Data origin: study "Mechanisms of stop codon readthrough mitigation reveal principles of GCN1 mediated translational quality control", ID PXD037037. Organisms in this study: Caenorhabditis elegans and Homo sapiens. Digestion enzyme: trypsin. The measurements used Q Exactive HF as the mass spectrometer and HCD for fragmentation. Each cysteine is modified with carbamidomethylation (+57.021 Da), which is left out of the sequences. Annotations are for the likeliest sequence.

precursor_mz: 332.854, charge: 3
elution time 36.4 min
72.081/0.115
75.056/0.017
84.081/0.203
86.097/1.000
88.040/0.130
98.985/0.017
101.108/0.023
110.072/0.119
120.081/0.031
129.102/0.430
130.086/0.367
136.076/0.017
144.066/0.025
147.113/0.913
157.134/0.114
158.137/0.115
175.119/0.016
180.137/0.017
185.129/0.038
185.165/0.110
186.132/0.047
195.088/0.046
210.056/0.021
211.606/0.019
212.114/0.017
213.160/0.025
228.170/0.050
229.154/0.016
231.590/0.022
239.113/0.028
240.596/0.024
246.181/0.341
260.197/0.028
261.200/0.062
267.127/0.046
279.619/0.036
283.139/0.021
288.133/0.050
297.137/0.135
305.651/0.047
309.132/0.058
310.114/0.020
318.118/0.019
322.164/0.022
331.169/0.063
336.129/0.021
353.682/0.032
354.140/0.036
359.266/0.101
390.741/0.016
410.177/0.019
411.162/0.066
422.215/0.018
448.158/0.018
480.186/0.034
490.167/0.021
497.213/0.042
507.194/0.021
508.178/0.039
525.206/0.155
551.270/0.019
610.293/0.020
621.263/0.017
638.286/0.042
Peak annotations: imm L/I at 86.097 | y1 at 147.113 | y1-H2O at 129.102 | y1-NH3 at 130.086 | y2 at 246.181 | imm K-NH3 at 84.081 | b5 at 525.206 | a1 at 88.040 | imm H at 110.072 | imm V at 72.081 | LV-CO internal at 185.165 | y3 at 359.266 | b4 at 411.162 | HGN internal at 309.132 | y2-H2O at 228.170 | HG internal at 195.088 | b6 at 638.286 | a5 at 497.213 | b5-NH3 at 508.178 | b3 at 354.140 | TH internal at 239.113 | LV internal at 213.160 | imm K at 101.108 | b5-H2O at 507.194 | b3-H2O at 336.129 | a6 at 610.293 | THGN internal at 410.177 | HGNL internal at 422.215 | y3++ at 180.137 | b6-NH3 at 621.263 | y7++ at 390.741 | y2-NH3 at 229.154
Best match: DTHGNLLVK
Reliability: high, 99%
Modified residues: none
Chemical formula: C43H73N13O14
Calculated mass: 995.5400 Da
Intensity explained: 79%
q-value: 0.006
Organism: Caenorhabditis elegans
Order not shown by the fragments: D1-T2